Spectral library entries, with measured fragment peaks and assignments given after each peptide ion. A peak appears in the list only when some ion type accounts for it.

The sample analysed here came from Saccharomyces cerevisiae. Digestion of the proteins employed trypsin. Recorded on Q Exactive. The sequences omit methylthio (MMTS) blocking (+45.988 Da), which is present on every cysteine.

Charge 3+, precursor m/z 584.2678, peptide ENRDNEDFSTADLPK
  (129.102 100) y1-H2O
  (130.086 6) y1-NH3
  (147.112 11) y1
  (226.155 2) y2-H2O
  (244.165 25) y2
  (357.250 3) y3
  (407.192 8) FSTA internal
  (472.272 2) y4
  (497.209 3) b4-H2O
  (543.311 7) y5
  (553.249 4) y10-NH3 2+
  (561.764 29) y10 2+
  (611.248 4) b5-H2O
  (644.359 7) y6
  (731.391 16) y7
  (740.292 3) b6-H2O
  (758.301 2) b6
  (855.321 4) b7-H2O
  (856.310 6) b7-NH3
  (873.322 16) b7
Confidence: secure

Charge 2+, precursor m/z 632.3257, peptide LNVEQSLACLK
  (101.071 6) immonium Q
  (102.055 3) immonium E
  (129.102 10) y1-H2O
  (130.086 8) y1-NH3
  (147.112 15) y1
  (183.112 19) SL-H2O internal
  (186.123 15) NV-CO internal
  (200.139 10) a2
  (201.123 12) SL internal
  (211.107 24) b2-NH3
  (214.118 5) NV internal
  (216.098 2) QS internal
  (228.134 100) b2
  (229.118 9) VE internal
  (258.108 4) EQ internal
  (260.196 9) y2
  (263.089 1) CL internal
  (272.160 3) SLA internal
  (310.176 3) b3-NH3
  (327.202 10) b3
  (334.126 2) LAC internal
  (343.161 3) NVE internal
  (357.175 3) VEQ internal
  (400.218 1) QSLA internal
  (409.192 19) y3
  (421.157 1) SLAC internal
  (439.220 3) b4-NH3
  (456.248 2) b4
  (480.230 19) y4
  (593.313 10) y5
  (680.346 29) y6
  (790.394 7) y7-H2O
  (791.379 14) y7-NH3
  (808.404 23) y7
  (919.437 10) y8-H2O
  (937.446 46) y8
  (1036.513 32) y9
  (1133.525 2) y10-NH3
  (1150.553 9) y10
Confidence: secure

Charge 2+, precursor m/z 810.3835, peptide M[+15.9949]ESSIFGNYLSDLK
  (120.081 100) immonium F
  (129.102 90) y1-H2O
  (130.085 14) y1-NH3
  (136.075 49) immonium Y
  (147.112 16) y1
  (213.086 16) b2-CH4SO
  (249.090 39) a2
  (259.074 34) b2-H2O
  (260.197 10) y2
  (277.084 64) b2
  (300.119 13) b3-CH4SO
  (364.116 15) b3
  (433.137 19) b4-H2O
  (462.256 19) y4
  (738.403 13) y6
  (909.466 53) y8
  (1056.525 82) y9
  (1256.644 31) y11
  (1343.679 22) y12
Confidence: secure

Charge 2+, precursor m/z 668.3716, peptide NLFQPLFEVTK
  (101.071 9) immonium Q
  (102.055 8) immonium E
  (120.081 79) immonium F
  (129.102 27) y1-H2O
  (130.086 12) y1-NH3
  (147.113 15) y1
  (173.128 4) VT-CO internal
  (183.112 18) VT-H2O internal
  (183.148 5) PL-CO internal
  (200.139 100) a2
  (201.123 7) VT internal
  (211.107 2) b2-NH3
  (211.144 9) PL internal
  (228.134 44) b2
  (229.117 4) EV internal
  (233.165 7) LF-CO internal
  (248.160 7) y2
  (259.106 4) FE-H2O internal
  (261.158 5) LF internal
  (276.133 15) FQ internal
  (277.115 8) FE internal
  (347.231 7) y3
  (357.190 6) b3-H2O
  (358.212 4) PLF internal
  (375.201 29) b3
  (390.203 4) LFE internal
  (417.241 5) y7 2+
  (458.259 2) y4-H2O
  (472.264 4) y8-H2O 2+
  (476.270 7) y4
  (487.255 24) PLFE internal
  (586.322 12) PLFEV internal
  (623.341 10) y5
  (687.369 5) PLFEVT internal
  (736.427 6) y6
  (833.474 77) y7
  (943.522 7) y8-H2O
  (944.509 23) y8-NH3
  (961.528 6) y8
  (1108.602 21) y9
Confidence: secure

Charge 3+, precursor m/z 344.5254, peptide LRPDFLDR
  (86.097 100) immonium L/I
  (112.087 4) immonium R-NH3
  (120.081 96) immonium F
  (158.092 4) y1-NH3
  (175.119 62) y1
  (185.090 2) PD-CO internal
  (213.087 12) PD internal
  (253.165 54) b2-NH3
  (270.192 19) b2
  (273.119 15) y2-NH3
  (290.145 64) y2
  (369.186 4) RPD internal
  (381.690 3) y6 2+
  (386.206 3) y3-NH3
  (403.229 46) y3
  (459.743 11) y7 2+
  (482.271 91) b4
  (550.298 13) y4
  (601.347 3) a5
  (629.341 26) b5
  (665.320 10) y5
Confidence: secure